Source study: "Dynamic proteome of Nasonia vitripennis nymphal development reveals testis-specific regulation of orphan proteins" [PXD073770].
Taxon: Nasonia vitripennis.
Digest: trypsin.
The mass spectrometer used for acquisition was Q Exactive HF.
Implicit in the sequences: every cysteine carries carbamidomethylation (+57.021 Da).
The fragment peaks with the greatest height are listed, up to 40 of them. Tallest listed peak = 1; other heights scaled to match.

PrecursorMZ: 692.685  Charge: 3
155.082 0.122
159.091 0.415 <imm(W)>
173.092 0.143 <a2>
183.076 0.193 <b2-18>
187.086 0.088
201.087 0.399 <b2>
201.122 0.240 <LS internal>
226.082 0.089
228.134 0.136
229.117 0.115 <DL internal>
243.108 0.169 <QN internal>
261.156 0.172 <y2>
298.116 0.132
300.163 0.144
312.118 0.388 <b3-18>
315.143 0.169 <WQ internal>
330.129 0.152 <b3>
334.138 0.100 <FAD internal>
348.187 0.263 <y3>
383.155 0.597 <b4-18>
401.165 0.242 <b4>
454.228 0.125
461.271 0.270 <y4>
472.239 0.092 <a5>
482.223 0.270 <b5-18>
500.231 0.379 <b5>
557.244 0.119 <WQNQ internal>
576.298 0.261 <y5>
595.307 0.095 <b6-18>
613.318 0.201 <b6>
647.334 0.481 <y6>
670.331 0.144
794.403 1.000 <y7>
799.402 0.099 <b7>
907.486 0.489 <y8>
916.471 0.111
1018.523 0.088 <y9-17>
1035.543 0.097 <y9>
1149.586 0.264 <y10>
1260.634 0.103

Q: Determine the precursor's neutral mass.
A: Computed: 2075.033 Da. Method: (m/z − 1.00728) × 3.

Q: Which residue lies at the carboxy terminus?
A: K, lysine.

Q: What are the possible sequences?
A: EAEAVIWQNQLFADLSNK (99%)

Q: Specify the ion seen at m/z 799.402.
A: m/z 799.402 represents b7, namely the first 7 residues (EAEAVIW), charge 1+.

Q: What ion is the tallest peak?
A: The ion at m/z 794.403 is y7, corresponding to the last 7 residues (FADLSNK), charge 1+.

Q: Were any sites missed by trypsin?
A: None present.

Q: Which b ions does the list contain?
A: b2, b3, b4, b5, b6 and b7.